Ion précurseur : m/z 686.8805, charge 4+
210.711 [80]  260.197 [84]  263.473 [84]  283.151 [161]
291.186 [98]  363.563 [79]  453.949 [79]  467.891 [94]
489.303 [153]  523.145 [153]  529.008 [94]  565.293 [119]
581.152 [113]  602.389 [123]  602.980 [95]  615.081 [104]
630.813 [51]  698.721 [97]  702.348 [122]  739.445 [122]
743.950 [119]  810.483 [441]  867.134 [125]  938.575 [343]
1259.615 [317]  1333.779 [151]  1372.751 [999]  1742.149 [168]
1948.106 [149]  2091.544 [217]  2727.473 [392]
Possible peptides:
- HRRDQKWHDKQYKKAHLGTALK (confidence 90%)
Monoisotopic mass: 2743.4895 Da | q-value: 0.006 | Source protein: Small ribosomal subunit protein uS12 (RPS23, P62266) | Taxon: Homo sapiens
Ion assignments: 260.197 = y2, 283.151 = b4^2+, 489.303 = y5, 565.293 = b4, 602.389 = y6, 602.980 = b13^3+, 739.445 = y7, 810.483 = y8, 938.575 = y9, 1259.615 = b9, 1372.751 = p^2+

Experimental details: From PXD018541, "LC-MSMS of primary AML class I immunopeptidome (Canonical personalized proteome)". Sample source (organism): Homo sapiens. Experimental condition: material: leukemic blasts; clinical group: acute myeloid leukemia; extract: MHC class I peptides. Proteolytic digestion was not part of the sample preparation. Instrument = Q Exactive HF.